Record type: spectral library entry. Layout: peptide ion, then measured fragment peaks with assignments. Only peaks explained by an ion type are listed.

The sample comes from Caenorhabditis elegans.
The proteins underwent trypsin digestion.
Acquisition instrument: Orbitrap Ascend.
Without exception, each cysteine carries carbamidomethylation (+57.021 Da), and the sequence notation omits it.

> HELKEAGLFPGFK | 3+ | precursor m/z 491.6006
102.055/6 <Imm-E>
110.071/34 <Imm-H>
120.081/55 <Imm-F>
129.102/30 <y1-H2O>
130.086/18 <y1-NH3>
147.113/23 <y1>
155.081/49 <int(PG)>
173.092/36 <int(EA-CO)>
183.076/22 <int(EA-H2O)>
201.087/12 <int(EA)>
224.631/7 <y4(2+)>
249.098/5 <b2-H2O>
267.109/29 <b2>
276.171/6 <y2-H2O>
294.181/11 <y2>
302.149/9 <int(FPG)>
310.164/10 <b5-H2O(2+)>
319.169/16 <b5(2+)>
333.191/6 <y3-H2O>
351.204/11 <y3>
354.687/16 <b6(2+)>
362.183/13 <b3-H2O>
380.193/14 <b3>
439.740/7 <b8(2+)>
448.255/100 <y4>
485.594/11 <prec-H2O(3+)>
508.287/10 <b4>
513.273/8 <b9(2+)>
547.303/5 <y10(2+)>
590.306/10 <b11(2+)>
595.323/29 <y5>
603.850/6 <y11(2+)>
619.322/9 <b5-H2O>
663.847/7 <b12(2+)>
668.369/7 <y12(2+)>
708.409/5 <y6>
765.430/34 <y7>
836.466/24 <y8>
878.471/10 <b8>
1025.536/9 <b9>
How sure: 0.99